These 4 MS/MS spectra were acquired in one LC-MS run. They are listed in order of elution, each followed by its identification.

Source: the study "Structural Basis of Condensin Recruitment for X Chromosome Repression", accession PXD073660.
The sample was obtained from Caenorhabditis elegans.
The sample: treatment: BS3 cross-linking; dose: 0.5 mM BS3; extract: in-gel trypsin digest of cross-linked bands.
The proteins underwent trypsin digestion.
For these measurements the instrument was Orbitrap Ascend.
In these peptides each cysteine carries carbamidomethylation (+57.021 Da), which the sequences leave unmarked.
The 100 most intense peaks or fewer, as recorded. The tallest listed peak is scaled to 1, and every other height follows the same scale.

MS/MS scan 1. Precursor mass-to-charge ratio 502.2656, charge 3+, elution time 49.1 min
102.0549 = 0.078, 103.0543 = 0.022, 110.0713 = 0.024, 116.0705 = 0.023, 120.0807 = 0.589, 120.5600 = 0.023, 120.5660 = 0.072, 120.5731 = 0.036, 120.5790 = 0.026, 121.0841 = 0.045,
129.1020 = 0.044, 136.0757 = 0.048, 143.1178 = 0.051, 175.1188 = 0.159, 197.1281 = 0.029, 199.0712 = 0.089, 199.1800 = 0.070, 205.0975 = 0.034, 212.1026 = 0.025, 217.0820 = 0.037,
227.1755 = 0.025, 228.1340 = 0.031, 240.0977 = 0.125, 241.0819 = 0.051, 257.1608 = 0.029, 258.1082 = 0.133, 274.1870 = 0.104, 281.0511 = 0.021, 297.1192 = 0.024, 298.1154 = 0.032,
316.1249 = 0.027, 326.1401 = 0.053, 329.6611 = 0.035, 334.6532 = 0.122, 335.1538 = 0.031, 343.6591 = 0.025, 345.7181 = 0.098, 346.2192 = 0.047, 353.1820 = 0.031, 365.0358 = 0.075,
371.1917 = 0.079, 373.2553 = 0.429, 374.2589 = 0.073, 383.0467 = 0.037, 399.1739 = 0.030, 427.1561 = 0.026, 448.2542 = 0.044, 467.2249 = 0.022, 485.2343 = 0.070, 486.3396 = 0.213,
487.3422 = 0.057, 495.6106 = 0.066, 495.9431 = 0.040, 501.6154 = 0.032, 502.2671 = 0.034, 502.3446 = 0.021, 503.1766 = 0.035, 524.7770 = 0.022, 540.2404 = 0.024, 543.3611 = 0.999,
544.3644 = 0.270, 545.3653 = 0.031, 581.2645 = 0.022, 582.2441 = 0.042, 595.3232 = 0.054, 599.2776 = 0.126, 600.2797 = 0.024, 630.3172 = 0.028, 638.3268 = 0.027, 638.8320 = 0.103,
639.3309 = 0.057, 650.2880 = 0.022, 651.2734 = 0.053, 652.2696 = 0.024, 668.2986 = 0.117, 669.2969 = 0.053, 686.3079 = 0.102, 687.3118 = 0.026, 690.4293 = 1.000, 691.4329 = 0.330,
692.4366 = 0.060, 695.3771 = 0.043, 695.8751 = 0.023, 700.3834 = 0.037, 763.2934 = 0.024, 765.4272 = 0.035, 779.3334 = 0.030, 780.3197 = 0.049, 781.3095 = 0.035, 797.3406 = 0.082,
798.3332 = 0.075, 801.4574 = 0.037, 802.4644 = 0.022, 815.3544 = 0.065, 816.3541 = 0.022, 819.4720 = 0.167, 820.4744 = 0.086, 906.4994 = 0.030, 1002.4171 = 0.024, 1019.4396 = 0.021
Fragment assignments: y1 +R 175.12 | y2 +V 274.19 | y3 +V 373.26 | y4 +I 486.34 | y5 +G 543.36 | y6 +F 690.43 | y6^2+ 345.72 | y7 +E 819.47 | y8 +S 906.50 | b2 +[+42.0106]-TN 258.11 | b3 +I 371.19 | b4 +N 485.23 | b5 +N 599.28 | b6 +S 686.31 | b7 +E 815.35 | b9 +FG 1019.44 | y2-17 257.16 | y7-18 801.46 | b2-18 240.10 | b2-17 241.08 | b3-18 353.18 | b4-18 467.22 | b5-18 581.26 | b6-18 668.30 | b7-18 797.34 | b7-17 798.33 | b9-17 1002.42 | a1 116.07 | internal SE-18 199.07 | internal FG 205.10 | internal SE 217.08 | internal NI 228.13 | internal NNS-18 298.12 | internal NNS 316.12 | imm. E 102.05 | imm. F 120.08 | y6^2+ 13C 346.22 | y3 13C 374.26 | y4 13C 487.34 | y5 13C 544.36 | y5 13C2 545.37 | b5 13C 600.28 | b6-18 13C 669.30 | b6 13C 687.31 | y6 13C 691.43 | y6 13C2 692.44 | y7-18 13C 802.46 | b7 13C 816.35 | y7 13C 820.47
Plausible peptides:
1) [+42.0106]-TNINNSEFGIVVR - very likely
Precursor mass error: +4.5 ppm
Precursor neutral mass: 1503.775 Da

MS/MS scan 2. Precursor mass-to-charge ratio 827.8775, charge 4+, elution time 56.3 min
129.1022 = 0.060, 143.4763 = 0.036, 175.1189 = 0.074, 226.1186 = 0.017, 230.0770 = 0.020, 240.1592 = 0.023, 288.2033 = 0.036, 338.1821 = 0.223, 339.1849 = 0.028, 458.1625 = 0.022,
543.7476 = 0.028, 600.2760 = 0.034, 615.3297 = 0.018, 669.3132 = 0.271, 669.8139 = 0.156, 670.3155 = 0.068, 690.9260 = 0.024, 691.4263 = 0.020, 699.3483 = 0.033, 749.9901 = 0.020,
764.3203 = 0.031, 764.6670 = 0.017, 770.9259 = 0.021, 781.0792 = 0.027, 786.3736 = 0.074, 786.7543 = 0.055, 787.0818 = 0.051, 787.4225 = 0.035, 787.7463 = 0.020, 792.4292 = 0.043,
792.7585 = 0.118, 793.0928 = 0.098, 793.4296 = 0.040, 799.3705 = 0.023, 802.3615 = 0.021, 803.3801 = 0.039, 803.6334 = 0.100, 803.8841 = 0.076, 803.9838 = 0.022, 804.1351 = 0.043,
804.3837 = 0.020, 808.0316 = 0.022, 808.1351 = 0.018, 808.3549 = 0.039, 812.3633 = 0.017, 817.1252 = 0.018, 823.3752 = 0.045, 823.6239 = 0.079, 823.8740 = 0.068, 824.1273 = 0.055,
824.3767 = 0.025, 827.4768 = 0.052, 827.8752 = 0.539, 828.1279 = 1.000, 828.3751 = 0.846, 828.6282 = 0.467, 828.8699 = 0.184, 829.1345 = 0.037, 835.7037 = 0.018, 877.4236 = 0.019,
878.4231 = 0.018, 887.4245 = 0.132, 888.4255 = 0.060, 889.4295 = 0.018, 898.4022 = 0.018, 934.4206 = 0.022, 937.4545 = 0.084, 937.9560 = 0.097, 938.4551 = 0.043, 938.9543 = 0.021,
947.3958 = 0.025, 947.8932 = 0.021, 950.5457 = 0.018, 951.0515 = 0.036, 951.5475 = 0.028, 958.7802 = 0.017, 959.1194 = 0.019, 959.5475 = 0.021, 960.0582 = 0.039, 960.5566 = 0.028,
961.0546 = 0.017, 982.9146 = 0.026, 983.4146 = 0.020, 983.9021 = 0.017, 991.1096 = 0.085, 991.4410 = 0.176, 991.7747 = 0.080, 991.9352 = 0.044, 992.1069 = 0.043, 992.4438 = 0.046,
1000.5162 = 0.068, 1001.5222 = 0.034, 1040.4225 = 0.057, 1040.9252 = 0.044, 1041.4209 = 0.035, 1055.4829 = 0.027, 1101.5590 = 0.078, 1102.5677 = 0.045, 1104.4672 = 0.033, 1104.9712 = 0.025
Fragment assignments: y1 +R 175.12 | y2 +Y 338.18 | y4 +FD 600.28 | y5 +V 699.35 | y6 +S 786.37 | y7 +T 887.42 | y8 +L 1000.52 | y9 +T 1101.56 | y10^2+ +K 615.33 | y16^2+ 937.45 | b10^2+ 543.75 | b17^2+ 947.40 | b18^2+ +A 982.91 | b19^2+ +D 1040.42 | b20^2+ +K 1104.47 | b22^3+ +TL 808.03 | b27^3+ 991.11 | b13-98^2+ 669.31 | b15-18^2+ 808.35 | b17-98^2+ 898.40 | b19-98^2+ 991.44 | b20-98^2+ 1055.48 | p-98^4+ 803.38 | p-18^4+ 823.38 | p-17^4+ 823.62 | p^4+ 827.88 | y2 13C 339.18 | b13-98^2+ 13C 669.81 | b13-98^2+ 13C2 670.32 | p-98^4+ 13C 803.63 | p-98^4+ 13C2 803.88 | p-98^4+ 13C3 804.14 | p-17^4+ 13C 823.87 | p-17^4+ 13C2 824.13 | p-17^4+ 13C3 824.38 | p^4+ 13C 828.13 | p^4+ 13C2 828.38 | p^4+ 13C3 828.63 | y7 13C 888.43 | y7 13C2 889.43 | y16^2+ 13C 937.96 | y16^2+ 13C2 938.46 | y16^2+ 13C3 938.95 | b17^2+ 13C 947.89 | b18^2+ 13C 983.41 | b19-98^2+ 13C 991.94 | b19-98^2+ 13C2 992.44 | y8 13C 1001.52 | b19^2+ 13C 1040.93 | b19^2+ 13C2 1041.42 | y9 13C 1102.57 | b20^2+ 13C 1104.97
Plausible peptides:
1) AADDRNETGRPAT[+79.9663]PTMEADKTLTSVFDYR - near certain
Precursor mass error: -0.2 ppm
Precursor neutral mass: 3307.481 Da

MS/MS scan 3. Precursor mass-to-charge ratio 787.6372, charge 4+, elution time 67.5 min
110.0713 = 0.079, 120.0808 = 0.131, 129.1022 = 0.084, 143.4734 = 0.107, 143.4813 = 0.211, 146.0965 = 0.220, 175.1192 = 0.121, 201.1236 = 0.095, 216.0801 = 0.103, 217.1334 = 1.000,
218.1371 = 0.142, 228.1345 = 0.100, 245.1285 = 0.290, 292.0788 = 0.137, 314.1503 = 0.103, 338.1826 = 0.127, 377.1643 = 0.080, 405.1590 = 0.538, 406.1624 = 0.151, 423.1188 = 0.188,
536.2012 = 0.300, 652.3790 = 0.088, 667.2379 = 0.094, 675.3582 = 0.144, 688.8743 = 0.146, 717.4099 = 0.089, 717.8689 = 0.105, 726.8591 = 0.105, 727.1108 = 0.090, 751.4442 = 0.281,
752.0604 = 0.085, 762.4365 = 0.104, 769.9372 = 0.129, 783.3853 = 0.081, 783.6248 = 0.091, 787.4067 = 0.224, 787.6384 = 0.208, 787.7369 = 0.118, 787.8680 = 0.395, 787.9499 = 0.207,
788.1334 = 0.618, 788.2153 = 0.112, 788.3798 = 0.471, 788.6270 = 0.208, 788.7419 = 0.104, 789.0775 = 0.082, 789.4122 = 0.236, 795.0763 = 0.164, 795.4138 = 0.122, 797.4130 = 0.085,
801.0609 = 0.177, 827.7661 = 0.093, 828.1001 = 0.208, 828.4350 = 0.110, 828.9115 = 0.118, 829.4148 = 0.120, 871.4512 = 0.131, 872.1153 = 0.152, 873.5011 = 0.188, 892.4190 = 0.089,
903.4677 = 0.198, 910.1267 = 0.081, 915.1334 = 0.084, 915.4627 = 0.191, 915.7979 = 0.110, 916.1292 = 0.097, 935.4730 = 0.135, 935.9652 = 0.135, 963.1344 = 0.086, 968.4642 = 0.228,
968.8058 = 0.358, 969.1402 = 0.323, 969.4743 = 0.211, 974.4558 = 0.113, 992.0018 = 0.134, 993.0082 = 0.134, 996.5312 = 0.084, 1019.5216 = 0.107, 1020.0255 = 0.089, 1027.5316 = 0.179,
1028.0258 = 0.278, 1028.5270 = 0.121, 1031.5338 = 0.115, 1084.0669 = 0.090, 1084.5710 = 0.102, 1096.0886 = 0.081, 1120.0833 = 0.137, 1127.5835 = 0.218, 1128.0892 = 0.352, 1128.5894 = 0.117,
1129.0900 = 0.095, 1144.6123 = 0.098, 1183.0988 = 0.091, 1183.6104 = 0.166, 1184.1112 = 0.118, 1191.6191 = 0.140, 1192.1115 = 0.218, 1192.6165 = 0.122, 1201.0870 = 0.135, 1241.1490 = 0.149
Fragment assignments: y1 +R 175.12 | y2 +Y 338.18 | y5 +THV 675.36 | y7 +DI 903.47 | y8 +Q 1031.53 | y9 +L 1144.61 | y13^2+ 828.91 | y15^2+ +NV 935.47 | y16^2+ +I 992.00 | y17^2+ +A 1027.53 | y18^2+ +L 1084.07 | y19^2+ +S 1127.58 | y19^3+ 752.06 | y20^2+ +Q 1191.62 | y21^2+ +V 1241.15 | y21^3+ 827.77 | y22^3+ +M 871.45 | y23^3+ +M 915.13 | y24^3+ +C 968.46 | b2 +[+26.0157]-AF 245.13 | b3 +C 405.16 | b4 +M 536.20 | b5 +M 667.24 | y20-17^2+ 1183.10 | a2 217.13 | a3 377.16 | p-17^4+ 783.39 | p^4+ 787.64 | internal SL 201.12 | internal VQ 228.13 | internal CM 292.08 | internal CMM 423.12 | imm. H 110.07 | imm. F 120.08 | a2 13C 218.14 | b3 13C 406.16 | y21^3+ 13C 828.10 | y21^3+ 13C2 828.44 | y13^2+ 13C 829.41 | y23^3+ 13C 915.46 | y23^3+ 13C2 915.80 | y23^3+ 13C3 916.13 | y24^3+ 13C 968.81 | y24^3+ 13C2 969.14 | y24^3+ 13C3 969.47 | y17^2+ 13C 1028.03 | y17^2+ 13C2 1028.53 | y18^2+ 13C 1084.57 | y19^2+ 13C 1128.09 | y19^2+ 13C2 1128.59 | y19^2+ 13C3 1129.09 | y20-17^2+ 13C 1183.61 | y20-17^2+ 13C2 1184.11 | y20^2+ 13C 1192.11 | y20^2+ 13C2 1192.62
Plausible peptides:
1) [+26.0157]-AFCMMVQSLAINVHDLM[+15.9949]LQDITHVYR - very likely
Precursor mass error: +0.7 ppm
Precursor neutral mass: 3146.520 Da

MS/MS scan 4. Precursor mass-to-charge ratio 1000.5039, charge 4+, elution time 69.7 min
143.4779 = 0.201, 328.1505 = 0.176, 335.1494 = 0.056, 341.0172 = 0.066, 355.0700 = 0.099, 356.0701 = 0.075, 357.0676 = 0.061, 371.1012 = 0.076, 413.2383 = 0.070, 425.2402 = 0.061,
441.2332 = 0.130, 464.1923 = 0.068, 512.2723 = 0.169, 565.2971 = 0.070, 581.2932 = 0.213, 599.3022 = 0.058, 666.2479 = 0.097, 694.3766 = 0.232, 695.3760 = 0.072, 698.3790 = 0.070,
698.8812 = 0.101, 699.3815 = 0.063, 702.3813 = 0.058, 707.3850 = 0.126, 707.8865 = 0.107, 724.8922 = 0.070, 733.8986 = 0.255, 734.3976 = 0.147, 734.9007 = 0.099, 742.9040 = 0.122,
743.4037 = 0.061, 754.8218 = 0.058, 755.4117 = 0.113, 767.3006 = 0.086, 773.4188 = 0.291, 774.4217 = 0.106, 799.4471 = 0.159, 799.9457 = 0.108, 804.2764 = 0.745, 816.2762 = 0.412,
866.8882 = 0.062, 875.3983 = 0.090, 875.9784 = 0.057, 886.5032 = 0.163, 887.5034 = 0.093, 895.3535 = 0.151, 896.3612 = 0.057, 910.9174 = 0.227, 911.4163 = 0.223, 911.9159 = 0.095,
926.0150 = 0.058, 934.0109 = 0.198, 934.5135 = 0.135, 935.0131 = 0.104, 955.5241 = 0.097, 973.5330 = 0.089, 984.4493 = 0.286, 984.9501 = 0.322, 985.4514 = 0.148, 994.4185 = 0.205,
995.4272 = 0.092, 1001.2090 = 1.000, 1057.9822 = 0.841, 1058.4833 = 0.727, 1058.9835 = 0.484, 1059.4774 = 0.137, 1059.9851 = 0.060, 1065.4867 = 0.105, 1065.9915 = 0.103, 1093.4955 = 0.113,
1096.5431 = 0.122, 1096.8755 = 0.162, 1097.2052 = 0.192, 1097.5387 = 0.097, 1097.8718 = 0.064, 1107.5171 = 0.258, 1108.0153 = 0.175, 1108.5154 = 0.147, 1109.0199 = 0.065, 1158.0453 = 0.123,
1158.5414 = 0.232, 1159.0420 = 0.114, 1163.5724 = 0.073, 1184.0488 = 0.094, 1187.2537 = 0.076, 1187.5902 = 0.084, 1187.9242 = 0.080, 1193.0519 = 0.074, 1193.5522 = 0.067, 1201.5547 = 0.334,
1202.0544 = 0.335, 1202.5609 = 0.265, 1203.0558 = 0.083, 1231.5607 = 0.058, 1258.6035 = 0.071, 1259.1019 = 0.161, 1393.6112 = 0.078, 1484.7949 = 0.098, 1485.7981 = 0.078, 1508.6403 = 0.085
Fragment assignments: y2 +CR 335.15 | y3 +E 464.19 | y5 +SD 666.25 | y6 +T 767.30 | y7 +Q 895.35 | y8 +V 994.42 | y9 +V 1093.50 | y11 +YH 1393.61 | y12 +D 1508.64 | y12^2+ 754.82 | y14^2+ +QL 875.40 | y15^2+ +A 910.92 | y16^2+ +F 984.45 | y17^2+ +F 1057.98 | y18^2+ +V 1107.52 | y19^2+ +T 1158.05 | y20^2+ +S 1201.55 | y28^3+ 1096.54 | b3 +[+42.0106]-LGD 328.15 | b4 +L 441.23 | b5 +A 512.27 | b6 +S 599.30 | b13^2+ 707.39 | b14 +A 1484.79 | b14^2+ 742.90 | b15^2+ +I 799.45 | y14-17^2+ 866.89 | y20-17^2+ 1193.05 | b6-18 581.29 | b7-18 694.38 | b13-18^2+ 698.38 | b13-17^2+ 698.88 | b14-18^2+ 733.90 | b18-18^2+ 934.01 | a4 413.24 | internal PIKFDT 702.38 | b7-18 13C 695.38 | b13-17^2+ 13C 699.38 | b13^2+ 13C 707.89 | b14-18^2+ 13C 734.40 | b14-18^2+ 13C2 734.90 | b14^2+ 13C 743.40 | b15^2+ 13C 799.95 | y7 13C 896.36 | y15^2+ 13C 911.42 | y15^2+ 13C2 911.92 | b18-18^2+ 13C 934.51 | b18-18^2+ 13C2 935.01 | y16^2+ 13C 984.95 | y16^2+ 13C2 985.45 | y8 13C 995.43 | y17^2+ 13C 1058.48 | y17^2+ 13C2 1058.98 | y17^2+ 13C3 1059.48 | y28^3+ 13C 1096.88 | y28^3+ 13C2 1097.21 | y28^3+ 13C3 1097.54 | y18^2+ 13C 1108.02 | y18^2+ 13C2 1108.52 | y18^2+ 13C3 1109.02 | y19^2+ 13C 1158.54 | y19^2+ 13C2 1159.04 | y20-17^2+ 13C 1193.55 | y20^2+ 13C 1202.05 | y20^2+ 13C2 1202.56 | y20^2+ 13C3 1203.06 | b14 13C 1485.80
Plausible peptides:
1) [+42.0106]-LGDLASIPIKFDTAISTVFFAQLDYHVVQTSDECR - very likely
Precursor mass error: +2.3 ppm
Precursor neutral mass: 3997.986 Da